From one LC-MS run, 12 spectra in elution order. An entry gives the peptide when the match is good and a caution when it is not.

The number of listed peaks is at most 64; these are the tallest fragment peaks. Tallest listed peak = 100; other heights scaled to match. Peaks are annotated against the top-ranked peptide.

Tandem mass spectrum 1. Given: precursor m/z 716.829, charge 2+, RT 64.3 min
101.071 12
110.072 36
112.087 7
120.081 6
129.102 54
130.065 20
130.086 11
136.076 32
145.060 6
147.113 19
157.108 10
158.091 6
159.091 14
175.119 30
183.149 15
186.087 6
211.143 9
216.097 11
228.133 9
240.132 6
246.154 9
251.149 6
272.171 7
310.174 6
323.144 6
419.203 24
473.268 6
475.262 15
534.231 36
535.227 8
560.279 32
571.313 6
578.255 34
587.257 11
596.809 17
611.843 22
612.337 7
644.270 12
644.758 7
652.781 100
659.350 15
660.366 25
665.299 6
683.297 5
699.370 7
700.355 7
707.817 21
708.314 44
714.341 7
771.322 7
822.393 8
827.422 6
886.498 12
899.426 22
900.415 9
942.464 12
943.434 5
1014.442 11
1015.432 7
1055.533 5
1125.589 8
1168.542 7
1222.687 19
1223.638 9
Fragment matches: y1 +K at 147.113; y8 at 899.426; b3 +RFD at 419.203; b4 +D at 534.231; b10^2+ at 578.255; y1-H2O at 129.102; y1-NH3 at 130.086; b5-H2O at 587.257; precursor-H2O^2+ at 707.817; precursor-NH3^2+ at 708.314; imm(Q) at 101.071; imm(R-NH3) at 112.087; imm(F) at 120.081
Peptide matches:
1. RFDDAVVQSDMK with a sodium ion in place of a proton (+21.982 Da) (unlocalised) (40%)

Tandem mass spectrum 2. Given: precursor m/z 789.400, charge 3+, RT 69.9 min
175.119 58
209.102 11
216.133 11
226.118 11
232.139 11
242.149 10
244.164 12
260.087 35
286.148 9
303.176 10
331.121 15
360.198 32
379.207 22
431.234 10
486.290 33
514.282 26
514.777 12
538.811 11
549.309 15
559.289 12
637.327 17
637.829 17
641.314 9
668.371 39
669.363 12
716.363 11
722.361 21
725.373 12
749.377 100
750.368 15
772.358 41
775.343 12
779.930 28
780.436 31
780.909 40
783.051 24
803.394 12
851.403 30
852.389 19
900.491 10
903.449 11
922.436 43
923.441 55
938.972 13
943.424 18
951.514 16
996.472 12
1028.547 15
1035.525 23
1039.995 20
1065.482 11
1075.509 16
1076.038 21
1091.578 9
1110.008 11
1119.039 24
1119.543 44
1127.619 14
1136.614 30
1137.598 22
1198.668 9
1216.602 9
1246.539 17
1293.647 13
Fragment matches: y1 +R at 175.119; y8 at 951.514; y10 +GQ at 1136.614; y11^2+ +H at 637.327; y13^2+ +GT at 716.363; y15^2+ +SS at 803.394; y17^2+ +SI at 903.449; y18^2+ +A at 938.972; y19^2+ +D at 996.472; y20^2+ +S at 1039.995; y21^2+ +A at 1075.509; y22^2+ +S at 1119.039; b2 +KS at 216.133; y22-H2O^2+ at 1110.008; precursor-H2O^3+ at 783.051; y11^2+ M+1 at 637.829; y22^2+ M+1 at 1119.543
Peptide matches:
1. KSASDASISSGTHGQYSILQTAR isolated at M+1 (99%)
Share of listed intensity explained: 26% | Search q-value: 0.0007 | Order not fixed by the main ion series: S7-I8, G11-T12, G14-Q15, Y16-A22

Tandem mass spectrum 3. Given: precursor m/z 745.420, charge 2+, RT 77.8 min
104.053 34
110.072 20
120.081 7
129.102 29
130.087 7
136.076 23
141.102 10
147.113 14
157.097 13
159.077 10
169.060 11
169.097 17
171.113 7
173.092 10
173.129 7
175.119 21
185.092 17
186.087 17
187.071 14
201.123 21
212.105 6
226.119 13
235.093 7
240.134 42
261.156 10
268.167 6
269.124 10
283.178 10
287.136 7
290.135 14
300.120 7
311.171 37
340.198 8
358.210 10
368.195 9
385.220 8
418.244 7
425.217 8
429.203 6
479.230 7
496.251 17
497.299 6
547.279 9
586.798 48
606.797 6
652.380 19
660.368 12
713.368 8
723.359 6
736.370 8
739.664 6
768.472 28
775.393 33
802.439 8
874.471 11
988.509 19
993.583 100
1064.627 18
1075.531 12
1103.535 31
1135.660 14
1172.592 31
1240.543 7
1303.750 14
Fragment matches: y1 +R at 175.119; y8 at 768.472; y10 +PQ at 993.583; y10^2+ at 497.299; y11 +A at 1064.627; y12 +A at 1135.660; y14 +PA at 1303.750; y14^2+ at 652.380; b2 +GQ at 186.087; b5 +PAA at 425.217; b6 +A at 496.251; b11 at 988.509; b2-NH3 at 169.060; b6-NH3 at 479.230; internal-PAA at 240.134; internal-PGL at 268.167; internal-PAAA at 311.171; internal-QPAA at 368.195
Peptide matches:
1. GQPAAAPQPGLALAAR isolated at M+1 (90%)
Share of listed intensity explained: 39% | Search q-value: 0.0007 | Order not fixed by the main ion series: G1-Q2, P3-A4, P7-Q8, P9-L11, A12-A15

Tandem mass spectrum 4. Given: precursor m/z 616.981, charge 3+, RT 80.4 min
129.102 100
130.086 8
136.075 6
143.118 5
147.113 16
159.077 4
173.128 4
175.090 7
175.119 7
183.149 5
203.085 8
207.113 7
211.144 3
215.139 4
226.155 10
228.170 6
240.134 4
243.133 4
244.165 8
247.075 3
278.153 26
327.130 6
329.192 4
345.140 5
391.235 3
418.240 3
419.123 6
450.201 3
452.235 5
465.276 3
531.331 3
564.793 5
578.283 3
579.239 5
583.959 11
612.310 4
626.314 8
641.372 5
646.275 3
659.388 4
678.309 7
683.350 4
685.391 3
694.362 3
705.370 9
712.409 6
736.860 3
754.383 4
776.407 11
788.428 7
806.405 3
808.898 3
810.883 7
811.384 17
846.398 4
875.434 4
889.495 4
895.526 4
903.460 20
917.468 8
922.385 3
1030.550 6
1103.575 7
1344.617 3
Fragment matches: y1 +K at 147.113; y2 +M at 278.153; y4 +GD at 450.201; y5 +E at 579.239; y6 +V at 678.309; y7 +K at 806.405; y8 +P at 903.460; y8^2+ at 452.235; y10 +SL at 1103.575; y15^2+ at 810.883; b2 +VK at 228.170; y1-H2O at 129.102; y1-NH3 at 130.086; b2-NH3 at 211.144; internal-GDMD at 419.123; internal-PKVEGD at 626.314; y15^2+ M+1 at 811.384
Peptide matches:
1. VKGDMDVSLPKVEGDMK isolated at M+1 (99%)
Share of listed intensity explained: 51% | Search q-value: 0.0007 | Order not fixed by the main ion series: V1-K2, G3-V7, S8-L9, G14-D15

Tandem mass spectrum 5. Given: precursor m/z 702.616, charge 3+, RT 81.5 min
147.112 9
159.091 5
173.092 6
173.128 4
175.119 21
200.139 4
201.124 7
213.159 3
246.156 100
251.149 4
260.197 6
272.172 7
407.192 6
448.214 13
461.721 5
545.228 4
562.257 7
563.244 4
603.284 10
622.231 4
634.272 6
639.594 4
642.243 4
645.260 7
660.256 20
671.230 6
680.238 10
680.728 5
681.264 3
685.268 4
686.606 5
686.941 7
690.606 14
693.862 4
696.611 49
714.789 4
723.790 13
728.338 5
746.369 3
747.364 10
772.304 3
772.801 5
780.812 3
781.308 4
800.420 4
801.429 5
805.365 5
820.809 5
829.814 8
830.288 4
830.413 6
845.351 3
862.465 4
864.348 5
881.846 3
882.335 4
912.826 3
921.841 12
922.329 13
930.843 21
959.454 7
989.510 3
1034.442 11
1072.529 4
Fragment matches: y1 +R at 175.119; y2 +A at 246.156; y4 +SD at 448.214; y5 +D at 563.244; y6 +A at 634.272; y7 +L at 747.364; y13^2+ at 723.790; y14^2+ +D at 781.308; b5 at 545.228; b6 +D at 660.256; b8 +FG at 864.348; b12^2+ at 680.238; b14^2+ +LA at 772.304; b15^2+ +D at 829.814; b17^2+ +SD at 930.843; y8-H2O at 882.335; y13-H2O^2+ at 714.789; y14-NH3^2+ at 772.801; b6-H2O at 642.243; b12-H2O^2+ at 671.230; b15-H2O^2+ at 820.809; b17-H2O^2+ at 921.841; b17-NH3^2+ at 922.329; precursor-H2O^3+ at 696.611
Peptide matches:
1. GDRSEDFGVNEDLADSDAR, carrying a calcium ion in place of two protons (+37.947 Da) at an undetermined site (90%)

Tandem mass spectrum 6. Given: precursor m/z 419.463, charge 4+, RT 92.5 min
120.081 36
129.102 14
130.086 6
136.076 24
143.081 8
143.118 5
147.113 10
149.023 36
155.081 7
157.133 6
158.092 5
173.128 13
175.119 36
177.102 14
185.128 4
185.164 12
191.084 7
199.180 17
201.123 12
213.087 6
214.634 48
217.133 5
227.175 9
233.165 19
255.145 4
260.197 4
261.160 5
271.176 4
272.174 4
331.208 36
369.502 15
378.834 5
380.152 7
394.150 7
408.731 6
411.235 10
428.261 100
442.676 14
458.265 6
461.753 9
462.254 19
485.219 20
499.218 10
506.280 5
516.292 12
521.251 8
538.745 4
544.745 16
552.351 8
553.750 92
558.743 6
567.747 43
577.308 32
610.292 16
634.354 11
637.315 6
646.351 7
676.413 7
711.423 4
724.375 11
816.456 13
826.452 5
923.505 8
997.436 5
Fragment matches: y1 +R at 175.119; y3 +GV at 331.208; y4 +P at 428.261; y4^2+ at 214.634; y5^2+ +L at 271.176; y13^3+ at 521.251; b2 +LS at 201.123; b8 at 997.436; b9^2+ +H at 567.747; y1-NH3 at 158.092; y4-NH3 at 411.235; b9-H2O^2+ at 558.743; a2 at 173.128; imm(Y) at 136.076
Peptide matches:
1. LSQYQEPLHLPGVR with a calcium ion in place of two protons (+37.947 Da) (unlocalised) (45%)
2. LSQYQEPIHLPGVR, carrying a calcium ion in place of two protons (+37.947 Da) at an undetermined site (45%)
The sequence fits with Ile and with Leu.

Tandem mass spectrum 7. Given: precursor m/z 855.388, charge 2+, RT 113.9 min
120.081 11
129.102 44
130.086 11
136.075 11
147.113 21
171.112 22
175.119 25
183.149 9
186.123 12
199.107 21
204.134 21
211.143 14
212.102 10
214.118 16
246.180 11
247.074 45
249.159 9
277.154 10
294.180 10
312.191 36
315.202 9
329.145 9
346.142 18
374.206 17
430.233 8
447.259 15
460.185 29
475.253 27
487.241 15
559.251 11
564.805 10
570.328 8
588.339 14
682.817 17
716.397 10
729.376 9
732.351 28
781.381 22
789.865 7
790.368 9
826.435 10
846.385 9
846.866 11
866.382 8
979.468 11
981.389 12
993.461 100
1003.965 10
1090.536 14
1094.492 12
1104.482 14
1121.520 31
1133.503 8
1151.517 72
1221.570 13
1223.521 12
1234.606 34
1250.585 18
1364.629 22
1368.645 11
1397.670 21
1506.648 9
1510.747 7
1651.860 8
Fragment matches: none made
Peptide matches: no confident match

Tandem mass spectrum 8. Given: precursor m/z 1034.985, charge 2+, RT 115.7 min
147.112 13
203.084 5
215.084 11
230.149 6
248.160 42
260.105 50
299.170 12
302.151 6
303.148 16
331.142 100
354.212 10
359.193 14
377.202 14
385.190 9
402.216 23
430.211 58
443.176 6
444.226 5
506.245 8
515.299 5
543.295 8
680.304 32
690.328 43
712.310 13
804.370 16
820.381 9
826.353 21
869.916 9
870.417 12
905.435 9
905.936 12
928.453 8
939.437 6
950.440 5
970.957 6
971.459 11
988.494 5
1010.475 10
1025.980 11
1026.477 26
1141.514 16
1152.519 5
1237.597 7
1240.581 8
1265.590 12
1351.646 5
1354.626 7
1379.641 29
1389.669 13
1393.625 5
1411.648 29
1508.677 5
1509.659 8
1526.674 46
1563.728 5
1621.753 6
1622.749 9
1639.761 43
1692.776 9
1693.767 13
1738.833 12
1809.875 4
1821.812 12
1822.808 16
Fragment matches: none made
Peptide matches: no reliable match

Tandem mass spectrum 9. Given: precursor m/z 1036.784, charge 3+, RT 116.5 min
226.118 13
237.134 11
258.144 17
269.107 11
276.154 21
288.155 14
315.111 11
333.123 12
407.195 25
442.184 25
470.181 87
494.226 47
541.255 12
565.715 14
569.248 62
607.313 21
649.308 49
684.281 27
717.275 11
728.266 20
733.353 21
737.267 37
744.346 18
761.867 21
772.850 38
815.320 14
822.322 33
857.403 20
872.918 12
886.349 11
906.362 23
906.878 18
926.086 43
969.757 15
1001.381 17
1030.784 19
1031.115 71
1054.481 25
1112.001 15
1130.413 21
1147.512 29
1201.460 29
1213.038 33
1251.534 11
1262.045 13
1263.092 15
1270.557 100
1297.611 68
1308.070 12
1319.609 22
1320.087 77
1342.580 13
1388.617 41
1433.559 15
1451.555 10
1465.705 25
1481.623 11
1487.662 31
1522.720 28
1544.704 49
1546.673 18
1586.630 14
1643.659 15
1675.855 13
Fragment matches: none made
Peptide matches: not identified

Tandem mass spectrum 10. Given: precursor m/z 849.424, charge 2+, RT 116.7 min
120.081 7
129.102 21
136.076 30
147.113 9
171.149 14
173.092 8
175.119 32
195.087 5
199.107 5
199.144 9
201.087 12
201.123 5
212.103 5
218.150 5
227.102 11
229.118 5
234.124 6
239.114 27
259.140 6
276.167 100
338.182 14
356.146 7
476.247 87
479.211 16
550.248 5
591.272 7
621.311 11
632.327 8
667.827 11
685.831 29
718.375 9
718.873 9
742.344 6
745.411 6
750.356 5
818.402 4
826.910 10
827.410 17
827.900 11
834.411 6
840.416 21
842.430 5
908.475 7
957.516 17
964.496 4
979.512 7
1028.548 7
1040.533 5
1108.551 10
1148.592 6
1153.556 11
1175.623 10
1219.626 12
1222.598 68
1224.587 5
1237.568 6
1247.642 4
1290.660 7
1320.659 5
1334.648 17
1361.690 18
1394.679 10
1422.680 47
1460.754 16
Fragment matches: y1 +R at 175.119; y2 +T at 276.167; y4 +AE at 476.247; y5 +D at 591.272; y10 at 1148.592; y11 +A at 1219.626; y13^2+ +E(na)E at 750.356; b2 +VV at 199.144; b4 +E(na)E at 479.211; b5 +A at 550.248; b11 at 1222.598; b13 +AE at 1422.680; y2-NH3 at 259.140; a2 at 171.149; a13 at 1394.679; precursor-H2O^2+ at 840.416; internal-EA-CO at 173.092; internal-EA at 201.087; internal-SI at 201.123; internal-LD at 229.118; imm(F) at 120.081
Peptide matches:
1. VVEEAPSIFLDAETR and a sodium ion in place of a proton (+21.982 Da), position not fixed by the fragments (90%)

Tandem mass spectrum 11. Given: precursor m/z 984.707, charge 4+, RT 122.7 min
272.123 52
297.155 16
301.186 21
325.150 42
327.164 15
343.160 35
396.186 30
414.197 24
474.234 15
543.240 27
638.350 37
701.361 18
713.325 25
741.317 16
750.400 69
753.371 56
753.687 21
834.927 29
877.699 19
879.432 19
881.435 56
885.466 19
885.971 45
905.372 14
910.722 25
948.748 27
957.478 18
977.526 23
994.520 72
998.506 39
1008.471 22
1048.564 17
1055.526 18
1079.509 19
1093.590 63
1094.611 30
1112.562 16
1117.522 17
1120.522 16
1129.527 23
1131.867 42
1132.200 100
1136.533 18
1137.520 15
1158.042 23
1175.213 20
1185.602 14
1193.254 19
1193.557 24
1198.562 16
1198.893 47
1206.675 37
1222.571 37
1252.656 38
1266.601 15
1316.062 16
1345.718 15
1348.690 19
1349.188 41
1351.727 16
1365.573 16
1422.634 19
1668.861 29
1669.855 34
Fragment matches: y6 at 638.350; y7 +D at 753.371; y8 +Q at 881.435; y9 +I at 994.520; y10 +V at 1093.590; y11 +I at 1206.675; y21^2+ at 1129.527; y22^2+ +G at 1158.042; y32^3+ at 1131.867; y34^3+ +AE at 1198.562; b3 +EAA at 272.123; b4 +A at 343.160; b5 +A at 414.197; b6 +E at 543.240; b11 at 1136.533; b12 +G at 1193.557; b27^2+ at 1365.573; y21-H2O^2+ at 1120.522; b4-H2O at 325.150; b5-H2O at 396.186; y32^3+ M+1 at 1132.200; y34^3+ M+1 at 1198.893
Peptide matches:
1. EAAAAEPPRENGLDEAGPGDETTGQEVIVIQDTGFSVK and a calcium ion in place of two protons (+37.947 Da), position not fixed by the fragments (40%)

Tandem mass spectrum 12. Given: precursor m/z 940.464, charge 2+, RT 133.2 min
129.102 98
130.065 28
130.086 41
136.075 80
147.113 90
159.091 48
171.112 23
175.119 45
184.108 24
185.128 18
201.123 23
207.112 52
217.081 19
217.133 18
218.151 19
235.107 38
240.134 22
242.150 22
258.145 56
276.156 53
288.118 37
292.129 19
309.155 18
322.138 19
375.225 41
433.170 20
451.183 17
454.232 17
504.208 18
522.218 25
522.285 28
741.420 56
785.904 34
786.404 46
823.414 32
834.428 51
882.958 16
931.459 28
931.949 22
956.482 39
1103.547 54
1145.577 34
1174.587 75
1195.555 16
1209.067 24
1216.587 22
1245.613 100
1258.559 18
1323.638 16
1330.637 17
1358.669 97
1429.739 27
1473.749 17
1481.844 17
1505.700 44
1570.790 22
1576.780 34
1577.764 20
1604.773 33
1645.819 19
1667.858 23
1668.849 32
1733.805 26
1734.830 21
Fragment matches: none made
Peptide matches: no reliable match

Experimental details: The study's record names Homo sapiens and Mus musculus. Proteins were digested with trypsin. Mass spectrometer used: Q Exactive.